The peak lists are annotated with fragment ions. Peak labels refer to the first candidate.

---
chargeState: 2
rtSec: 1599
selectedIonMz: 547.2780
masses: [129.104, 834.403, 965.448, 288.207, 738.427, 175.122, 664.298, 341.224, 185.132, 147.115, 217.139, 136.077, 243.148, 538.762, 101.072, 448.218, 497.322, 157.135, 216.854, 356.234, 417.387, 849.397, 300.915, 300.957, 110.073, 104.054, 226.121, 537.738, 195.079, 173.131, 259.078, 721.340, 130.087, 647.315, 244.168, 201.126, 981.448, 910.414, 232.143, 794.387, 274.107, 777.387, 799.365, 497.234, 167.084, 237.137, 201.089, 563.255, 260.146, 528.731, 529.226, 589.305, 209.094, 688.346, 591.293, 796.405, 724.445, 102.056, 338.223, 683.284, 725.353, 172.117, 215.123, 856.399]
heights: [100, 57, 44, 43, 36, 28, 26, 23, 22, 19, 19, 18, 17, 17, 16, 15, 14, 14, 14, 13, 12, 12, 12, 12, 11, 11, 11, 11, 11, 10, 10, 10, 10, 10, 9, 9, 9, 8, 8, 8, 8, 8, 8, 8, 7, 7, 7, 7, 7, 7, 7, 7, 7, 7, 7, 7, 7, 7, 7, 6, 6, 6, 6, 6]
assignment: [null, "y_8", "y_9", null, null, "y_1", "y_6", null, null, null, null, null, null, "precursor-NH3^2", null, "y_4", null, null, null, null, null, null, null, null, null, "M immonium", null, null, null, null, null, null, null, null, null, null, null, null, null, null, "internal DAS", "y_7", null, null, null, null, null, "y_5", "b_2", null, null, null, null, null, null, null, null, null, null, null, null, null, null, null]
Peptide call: KMGITDASDR
How sure: 0.99
Alternatives: none
Formula: C43H76N14O17S | Theoretical neutral mass: 1092.5234 Da | Explained intensity: 25% | Cleavages seen: 7 of 9 | Protein's organism: Carnobacterium maltaromaticum | Neutral mass: 1092.541 Da

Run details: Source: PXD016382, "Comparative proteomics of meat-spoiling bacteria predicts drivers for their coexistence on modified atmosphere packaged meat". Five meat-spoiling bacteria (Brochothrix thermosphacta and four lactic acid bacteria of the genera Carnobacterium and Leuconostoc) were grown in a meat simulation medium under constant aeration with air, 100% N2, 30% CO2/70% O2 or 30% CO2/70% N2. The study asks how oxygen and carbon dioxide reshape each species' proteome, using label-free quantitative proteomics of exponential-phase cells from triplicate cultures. Recorded for this sample: material: bacterial cells; medium: meat simulation medium; time: exponential growth phase. The sample was digested using trypsin. These are HCD spectra acquired on Q Exactive HF-X.